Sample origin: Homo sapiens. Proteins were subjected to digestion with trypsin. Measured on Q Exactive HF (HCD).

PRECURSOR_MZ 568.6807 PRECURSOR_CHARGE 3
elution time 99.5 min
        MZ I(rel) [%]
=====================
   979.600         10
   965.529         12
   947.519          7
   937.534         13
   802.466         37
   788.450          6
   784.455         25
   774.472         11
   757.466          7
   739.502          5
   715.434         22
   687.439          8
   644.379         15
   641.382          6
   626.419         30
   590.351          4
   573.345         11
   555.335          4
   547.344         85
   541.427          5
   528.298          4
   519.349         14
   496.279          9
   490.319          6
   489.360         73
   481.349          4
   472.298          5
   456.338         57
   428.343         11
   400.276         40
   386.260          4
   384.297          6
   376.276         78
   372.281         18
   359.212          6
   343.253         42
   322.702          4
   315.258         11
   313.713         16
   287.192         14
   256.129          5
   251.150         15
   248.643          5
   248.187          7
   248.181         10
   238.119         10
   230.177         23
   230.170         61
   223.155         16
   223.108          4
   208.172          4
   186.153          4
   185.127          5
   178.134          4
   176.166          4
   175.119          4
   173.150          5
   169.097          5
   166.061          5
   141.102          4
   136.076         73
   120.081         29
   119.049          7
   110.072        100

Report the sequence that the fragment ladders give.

Precursor (3+) at m/z 568.6807: neutral mass 1703.020 Da.

In the y series, reading runs from the C-terminus and begins at water plus a proton (19.018):
y1 376.276: +357.258 = K(+229.16)
y2 489.360: +113.084 = L/I
y3 626.419: +137.059 = H
y4 739.502: +113.083 = L/I
Delta (MH+ - last y): 964.53 = a gap, left open

b series (read from the N-terminus; start 1.007, a proton):
b1 287.192: +286.185 = G with the terminal +229.16
b2 400.276: +113.084 = L/I
b3 547.344: +147.068 = F
b5 715.434: +168.090 = a gap that could be A + P
b6 802.466: +87.032 = S
b7 965.529: +163.063 = Y

Together the steps give [TMT6plex]-GLF[168.090 Da]SYLHLK[TMT6plex], with each open stretch written as its mass. Each L may be isoleucine.

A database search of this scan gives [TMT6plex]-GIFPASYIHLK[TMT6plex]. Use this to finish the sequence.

168.090: PA, 168.090 by calculation
The peptide's calculated mass is 1703.018 Da.

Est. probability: 0.99
Peaks accounted for:
110.072 H immonium
547.344 b3
376.276 y1
489.360 y2
136.076 Y immonium
230.170 cleaved tag
400.276 b2
802.466 b6
626.419 y3
120.081 F immonium
784.455 b6-18
715.434 b5
372.281 a2
313.713 y3(2+)
223.155 internal IH-28
251.150 internal IH
287.192 b1
519.349 a3
937.534 a7
965.529 b7
774.472 a6
238.119 internal PAS-18
687.439 a5
947.519 b7-18
169.097 internal PA
739.502 y4
256.129 internal PAS
141.102 internal PA-28